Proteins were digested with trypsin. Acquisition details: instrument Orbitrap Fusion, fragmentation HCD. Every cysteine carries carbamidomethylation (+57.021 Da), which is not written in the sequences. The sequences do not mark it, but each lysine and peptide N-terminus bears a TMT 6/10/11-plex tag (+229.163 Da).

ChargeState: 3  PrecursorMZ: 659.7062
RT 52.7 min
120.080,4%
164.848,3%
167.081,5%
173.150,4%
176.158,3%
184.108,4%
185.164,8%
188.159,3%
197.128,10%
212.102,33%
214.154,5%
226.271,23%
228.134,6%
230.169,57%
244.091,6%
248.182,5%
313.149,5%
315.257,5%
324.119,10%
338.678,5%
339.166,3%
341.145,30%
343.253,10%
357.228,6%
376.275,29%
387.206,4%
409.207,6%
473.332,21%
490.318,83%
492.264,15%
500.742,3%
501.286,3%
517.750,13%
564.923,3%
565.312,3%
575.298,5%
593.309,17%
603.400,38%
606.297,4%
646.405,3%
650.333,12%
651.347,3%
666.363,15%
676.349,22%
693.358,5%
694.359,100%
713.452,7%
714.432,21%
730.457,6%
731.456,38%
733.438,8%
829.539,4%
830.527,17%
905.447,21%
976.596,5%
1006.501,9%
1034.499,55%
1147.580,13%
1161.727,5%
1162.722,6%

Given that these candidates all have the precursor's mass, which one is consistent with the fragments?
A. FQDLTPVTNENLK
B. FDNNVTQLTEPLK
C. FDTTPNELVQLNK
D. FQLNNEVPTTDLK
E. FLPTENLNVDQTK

C, peptide FDTTPNELVQLNK.

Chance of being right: 99%
Assignments:
- b(4), 694.359
- y(2), 490.318
- whole tag, 230.169
- b(7), 1034.499
- y(3), 603.400
- y(4), 731.456
- internal-PN, 212.102
- internal-PNE, 341.145
- y(1), 376.275
- b(4)-H2O, 676.349
- y(4)-NH3, 714.432
- b(6), 905.447
- y(5), 830.527
- b(3), 593.309
- a(4), 666.363
- b(2), 492.264
- b(8), 1147.580
- a(7), 1006.501
- y(4)-H2O, 713.452
- internal-VQ, 228.134
- internal-NE, 244.091
- b(3)-H2O, 575.298
- internal-TPN, 313.149
- immonium F, 120.080
- internal-PN-CO, 184.108
- a(3), 565.312